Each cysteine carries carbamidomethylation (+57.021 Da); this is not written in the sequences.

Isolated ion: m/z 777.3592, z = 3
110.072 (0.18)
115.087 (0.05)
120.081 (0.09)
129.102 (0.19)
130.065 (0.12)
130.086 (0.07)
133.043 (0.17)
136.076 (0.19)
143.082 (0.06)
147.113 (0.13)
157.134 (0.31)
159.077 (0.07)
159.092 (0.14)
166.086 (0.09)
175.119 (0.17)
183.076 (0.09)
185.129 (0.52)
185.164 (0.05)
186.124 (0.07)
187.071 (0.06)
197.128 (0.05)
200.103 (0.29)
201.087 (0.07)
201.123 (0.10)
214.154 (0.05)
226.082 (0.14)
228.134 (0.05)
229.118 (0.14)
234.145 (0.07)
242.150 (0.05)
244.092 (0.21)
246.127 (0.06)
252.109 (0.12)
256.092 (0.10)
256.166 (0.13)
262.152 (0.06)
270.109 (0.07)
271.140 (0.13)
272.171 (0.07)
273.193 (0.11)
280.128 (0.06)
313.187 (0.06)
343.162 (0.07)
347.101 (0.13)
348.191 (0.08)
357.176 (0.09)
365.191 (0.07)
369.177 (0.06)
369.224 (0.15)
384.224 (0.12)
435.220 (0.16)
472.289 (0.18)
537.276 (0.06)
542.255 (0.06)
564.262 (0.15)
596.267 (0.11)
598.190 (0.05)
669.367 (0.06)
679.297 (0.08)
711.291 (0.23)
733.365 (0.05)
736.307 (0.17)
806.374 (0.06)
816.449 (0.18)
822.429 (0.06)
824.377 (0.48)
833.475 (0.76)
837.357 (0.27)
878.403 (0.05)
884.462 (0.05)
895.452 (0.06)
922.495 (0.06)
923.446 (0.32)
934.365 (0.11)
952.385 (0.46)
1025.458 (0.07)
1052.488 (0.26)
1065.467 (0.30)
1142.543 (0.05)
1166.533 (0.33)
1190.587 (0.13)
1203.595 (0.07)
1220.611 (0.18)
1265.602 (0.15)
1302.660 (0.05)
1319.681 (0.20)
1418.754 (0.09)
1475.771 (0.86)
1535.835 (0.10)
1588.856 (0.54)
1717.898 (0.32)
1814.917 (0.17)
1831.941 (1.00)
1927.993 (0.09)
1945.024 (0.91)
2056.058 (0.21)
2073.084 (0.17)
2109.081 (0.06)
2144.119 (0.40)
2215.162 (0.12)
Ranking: {"VETHEDIVENVIDTGDESNSK": "99%"}
Calculated monoisotopic mass: 2329.0557 Da
Error: +0.0 ppm
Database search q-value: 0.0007
Measured neutral mass: 2329.056 Da
Stretches of unproven order: V1-E2, T3-E5, G15-D16
Labelled peaks: {"y1+ +K": 147.11, "y2+ +S": 234.15, "y3+ +N": 348.19, "y4+ +S": 435.22, "y5+ +E": 564.26, "y7+ +GD": 736.31, "y8+ +T": 837.36, "y9+ +D": 952.39, "y10+ +I": 1065.47, "b2+ +VE": 229.12, "b5+ +THE": 596.27, "b6+ +D": 711.29, "b7+ +I": 824.38, "b8+ +V": 923.45, "b9+ +E": 1052.49, "b10+ +N": 1166.53, "b11+ +V": 1265.60, "y1-H2O+": 129.10, "y1-NH3+": 130.09, "y3-NH3++": 166.09, "b7-H2O+": 806.37, "a2+": 201.12, "a8+": 895.45, "internal VEN": 343.16, "imm(H)": 110.07}

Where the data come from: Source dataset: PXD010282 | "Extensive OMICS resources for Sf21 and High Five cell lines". Species listed for the study: Spodoptera frugiperda and Trichoplusia ni. Conditions of this sample: strain: Sf21; material: cells; extract: tryptic peptides, high pH reversed-phase prefractionated; method: MaxQuant Andromeda peak list, HCD FTMS. Digested with trypsin. These are deconvoluted peaks, so an ion of higher charge, the precursor included, can appear at its 1+ m/z.